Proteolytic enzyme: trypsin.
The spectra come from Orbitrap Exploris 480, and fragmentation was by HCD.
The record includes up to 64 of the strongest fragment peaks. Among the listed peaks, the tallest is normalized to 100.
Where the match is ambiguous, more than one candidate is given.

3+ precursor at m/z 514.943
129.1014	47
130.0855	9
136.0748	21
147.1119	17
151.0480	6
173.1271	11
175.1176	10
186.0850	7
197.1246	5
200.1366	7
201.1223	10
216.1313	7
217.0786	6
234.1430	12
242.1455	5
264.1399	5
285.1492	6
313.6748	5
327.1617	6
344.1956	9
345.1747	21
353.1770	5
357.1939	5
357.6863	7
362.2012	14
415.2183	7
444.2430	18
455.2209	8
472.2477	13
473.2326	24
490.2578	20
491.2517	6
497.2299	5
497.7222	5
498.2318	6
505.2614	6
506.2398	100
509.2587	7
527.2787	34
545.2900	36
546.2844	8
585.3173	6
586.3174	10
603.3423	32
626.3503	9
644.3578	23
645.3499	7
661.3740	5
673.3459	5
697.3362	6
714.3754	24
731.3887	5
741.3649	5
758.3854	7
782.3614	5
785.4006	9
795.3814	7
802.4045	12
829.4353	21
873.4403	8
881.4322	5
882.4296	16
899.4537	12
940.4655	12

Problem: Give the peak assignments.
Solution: 129.1014 = y1-H2O, 130.0855 = y1-NH3, 147.1119 = y1, 173.1271 = internal-VT-CO, 186.0850 = internal-NA, 201.1223 = internal-VT, 216.1313 = b2, 217.0786 = internal-SE, 234.1430 = y2, 264.1399 = b5-H2O²⁺, 313.6748 = b6-H2O²⁺, 327.1617 = b3-H2O, 345.1747 = b3, 353.1770 = internal-Q[-17.0265]LQ, 357.6863 = y6²⁺, 362.2012 = y3, 415.2183 = b8²⁺, 444.2430 = b4, 472.2477 = y4-H2O, 473.2326 = y4-NH3, 490.2578 = y4, 491.2517 = y9-NH3²⁺, 509.2587 = prec-NH3³⁺, 527.2787 = b10²⁺, 545.2900 = b5, 586.3174 = y5-NH3, 603.3423 = y5, 626.3503 = b6-H2O, 644.3578 = b6, 714.3754 = y6, 829.4353 = b8, 882.4296 = y8-NH3, 899.4537 = y8, 940.4655 = b9

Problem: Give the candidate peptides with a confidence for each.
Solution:
1. KSEVTVNAQ[-17.0265]LQQSK, highly likely, 85%
2. KSEVTVN[-17.0265]AQLQQSK, less likely, 5%
Too few site-determining ions to place the modification firmly.

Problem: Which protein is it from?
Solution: Vitellogenin-1 (vit-1, P55155), residues 1168 to 1181 (not unique: other genes encoding it, 1).

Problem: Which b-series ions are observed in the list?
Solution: b2, b3, b4, b5, b6, b8, b9 and b10.